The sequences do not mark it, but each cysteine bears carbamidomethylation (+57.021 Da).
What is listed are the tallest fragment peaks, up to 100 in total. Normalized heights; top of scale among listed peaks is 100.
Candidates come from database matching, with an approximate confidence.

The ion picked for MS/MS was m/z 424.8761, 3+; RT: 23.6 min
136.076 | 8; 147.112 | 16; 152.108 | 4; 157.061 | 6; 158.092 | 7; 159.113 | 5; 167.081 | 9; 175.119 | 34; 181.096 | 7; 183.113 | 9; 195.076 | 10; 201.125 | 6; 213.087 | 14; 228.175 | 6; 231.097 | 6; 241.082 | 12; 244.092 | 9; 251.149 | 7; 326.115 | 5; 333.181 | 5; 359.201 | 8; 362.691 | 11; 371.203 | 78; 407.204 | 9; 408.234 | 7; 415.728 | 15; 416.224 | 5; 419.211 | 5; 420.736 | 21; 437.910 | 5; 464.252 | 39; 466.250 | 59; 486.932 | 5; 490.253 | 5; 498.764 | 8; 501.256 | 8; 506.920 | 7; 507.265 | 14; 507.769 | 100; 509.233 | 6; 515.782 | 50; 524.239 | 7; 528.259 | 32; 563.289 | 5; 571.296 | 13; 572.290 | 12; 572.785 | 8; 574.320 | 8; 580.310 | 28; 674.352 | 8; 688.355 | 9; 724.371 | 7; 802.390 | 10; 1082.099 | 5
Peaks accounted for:
| m/z | ion |
|---|---|
| 175.119 | y_1 |
| 359.201 | y_3 |
| 371.203 | y_6++ |
| 420.736 | y_7++ |
| 464.252 | y_8++ |
| 507.769 | y_9++ |
| 572.290 | y_10++ |
| 158.092 | y_1-NH3 |
| 724.371 | y_6-NH3 |
| 362.691 | y_6-NH3++ |
| 498.764 | y_9-H2O++ |
| 563.289 | y_10-H2O++ |
| 241.082 | b_2-H2O |
| 231.097 | a_2 |
Proposed sequence: EESSVPREPSR (prob. 0.99)
Theoretical neutral mass: 1271.6106 Da
Precursor mass error: -3.2 ppm
Intensity explained: 43%
Precursor neutral mass: 1271.606 Da

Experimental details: Taxonomy: Cricetulus griseus. Experimental condition: strain: CHO-K1 (monoclonal antibody producing); material: cells; medium: SFM-II; treatment: temperature shift to 31 °C. Proteins were proteolysed with trypsin. How were the spectra acquired? On Orbitrap Eclipse, using HCD.